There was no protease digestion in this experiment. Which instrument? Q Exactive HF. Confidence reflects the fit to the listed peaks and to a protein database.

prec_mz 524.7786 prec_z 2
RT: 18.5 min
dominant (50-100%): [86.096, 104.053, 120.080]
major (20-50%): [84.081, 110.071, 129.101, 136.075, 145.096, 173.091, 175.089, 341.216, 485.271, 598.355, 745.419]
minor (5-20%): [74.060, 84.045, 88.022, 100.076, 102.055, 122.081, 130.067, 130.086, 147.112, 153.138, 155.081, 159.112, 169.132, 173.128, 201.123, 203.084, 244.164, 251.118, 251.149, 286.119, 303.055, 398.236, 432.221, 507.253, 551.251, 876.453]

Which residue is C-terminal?
K, that is, lysine.

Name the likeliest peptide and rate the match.
1. ATMFISGPPK, 0.99

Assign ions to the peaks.
74.060 = immonium T, 84.081 = immonium K-NH3, 86.096 = immonium L/I, 104.053 = immonium M, 120.080 = immonium F, 129.101 = y1-H2O, 130.086 = y1-NH3, 145.096 = a2, 147.112 = y1, 155.081 = b2-H2O, 173.091 = b2, 173.128 = int IS-CO, 201.123 = int IS, 244.164 = y2, 286.119 = b3-H2O, 341.216 = y3, 398.236 = y4, 485.271 = y5, 598.355 = y6, 745.419 = y7, 876.453 = y8

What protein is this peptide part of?
GREB1-like protein (GREB1L, Q9C091), residues 317 to 326.

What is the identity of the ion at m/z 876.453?
The peak at m/z 876.453 is y8: the last 8 residues (MFISGPPK), charge 1+.